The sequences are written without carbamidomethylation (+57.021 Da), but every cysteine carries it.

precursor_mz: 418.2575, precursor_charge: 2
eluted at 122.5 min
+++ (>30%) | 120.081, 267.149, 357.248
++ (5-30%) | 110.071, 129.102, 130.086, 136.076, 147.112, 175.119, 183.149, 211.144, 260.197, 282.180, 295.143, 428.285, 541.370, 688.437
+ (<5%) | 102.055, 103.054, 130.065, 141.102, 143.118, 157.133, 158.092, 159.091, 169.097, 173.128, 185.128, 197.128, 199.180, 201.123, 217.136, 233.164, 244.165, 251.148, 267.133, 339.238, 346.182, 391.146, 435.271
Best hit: FFIAPIK
Probability correct: 99%
Monoisotopic mass: 834.5004 Da
Precursor mass error: +0.1 ppm
Matched intensity: 85%
Cleavages seen: 6 of 6
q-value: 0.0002
Residues the ladder does not order: none
Explained peaks:
* 120.081 = imm. F
* 129.102 = y1-H2O
* 130.086 = y1-NH3
* 141.102 = int. AP-CO
* 147.112 = y1
* 157.133 = int. IA-CO
* 169.097 = int. AP
* 183.149 = int. PI-CO
* 185.128 = int. IA
* 211.144 = int. PI
* 260.197 = y2
* 267.149 = a2
* 282.180 = int. IAP
* 295.143 = b2
* 339.238 = y3-H2O
* 357.248 = y3
* 428.285 = y4
* 541.370 = y5
* 688.437 = y6

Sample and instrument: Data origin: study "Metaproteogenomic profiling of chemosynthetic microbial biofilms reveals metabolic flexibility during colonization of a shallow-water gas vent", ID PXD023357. Sample details: organism: microbial mat metagenome (Epsilon- and Gammaproteobacteria); material: filamentous microbial biofilm; setting: shallow-water marine gas vent, about 3 m depth; extract: total protein, Laemmli buffer and urea, in-gel trypsin digest; method: label-free nanoLC-MS/MS, C18, Q Exactive HF, data-dependent acquisition. The protease used was trypsin.